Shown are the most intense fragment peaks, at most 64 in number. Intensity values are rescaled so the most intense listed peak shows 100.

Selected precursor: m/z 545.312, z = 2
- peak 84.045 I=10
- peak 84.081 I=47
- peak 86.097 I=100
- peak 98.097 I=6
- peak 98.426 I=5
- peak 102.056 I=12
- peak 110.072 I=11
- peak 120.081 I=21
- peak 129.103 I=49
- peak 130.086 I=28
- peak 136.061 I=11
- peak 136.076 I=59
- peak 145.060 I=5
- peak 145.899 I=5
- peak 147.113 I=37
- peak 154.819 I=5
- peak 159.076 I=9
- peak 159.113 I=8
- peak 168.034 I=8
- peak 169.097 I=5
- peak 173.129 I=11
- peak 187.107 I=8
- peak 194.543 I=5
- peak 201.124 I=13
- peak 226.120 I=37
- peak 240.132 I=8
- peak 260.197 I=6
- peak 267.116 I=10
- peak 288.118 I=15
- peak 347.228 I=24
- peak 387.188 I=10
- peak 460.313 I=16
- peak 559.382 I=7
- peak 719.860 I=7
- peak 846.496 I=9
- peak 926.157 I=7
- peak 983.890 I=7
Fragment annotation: 86.097 (Imm-L/I); 129.103 (y1-18); 84.081 (Imm-K-17); 147.113 (y1); 226.120 (b3-18); 130.086 (y1-17); 347.228 (y3); 460.313 (y4); 288.118 (SAE internal); 201.124 (IS internal); 102.056 (Imm-E); 173.129 (IS-28 internal); 387.188 (VSAE internal); 84.045 (Imm-E-18); 159.076 (SA internal); 846.496 (y8); 187.107 (SV internal); 159.113 (SV-28 internal); 559.382 (y5); 260.197 (y2); 169.097 (SV-18 internal); 145.060 (b2)
What it could be:
* GSVSAEVISLK (prob. 99%)
Chemical formula: C47H84N12O17 | Theoretical neutral mass: 1088.6077 Da | Intensity explained: 73% | Bonds covered: 7 of 10 | Precursor neutral mass: 1088.609 Da

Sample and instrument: Recorded for this sample: organism: Bacillus sp. Protein cleavage by trypsin.